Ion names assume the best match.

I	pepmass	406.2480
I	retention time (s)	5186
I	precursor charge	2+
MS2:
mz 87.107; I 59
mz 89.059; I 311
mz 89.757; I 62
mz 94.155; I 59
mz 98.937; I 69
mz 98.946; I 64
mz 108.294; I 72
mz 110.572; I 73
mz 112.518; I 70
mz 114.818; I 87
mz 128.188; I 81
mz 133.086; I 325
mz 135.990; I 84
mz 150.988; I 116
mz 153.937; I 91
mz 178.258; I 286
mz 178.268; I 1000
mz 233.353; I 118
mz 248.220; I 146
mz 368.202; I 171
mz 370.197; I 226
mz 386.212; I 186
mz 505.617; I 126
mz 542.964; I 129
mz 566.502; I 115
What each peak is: 386.212 y4, 368.202 y4-H2O
Ranked matches:
* RVLGGPGR | 60%
Neutral mass: 810.481 Da

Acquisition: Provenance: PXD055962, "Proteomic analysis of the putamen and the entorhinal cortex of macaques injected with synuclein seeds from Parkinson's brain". Baboons were injected in the striatum with small or large alpha-synuclein proteopathic seeds purified from Parkinson's disease brains to study prion-like spreading in primates. Proteomics of the putamen (local) and entorhinal cortex (distant) was performed to assess temporal and spatial responses to seed injection. Peptides were generated by digestion with trypsin. The peptide ions were fragmented by HCD; the mass spectrometer was Orbitrap Fusion Lumos.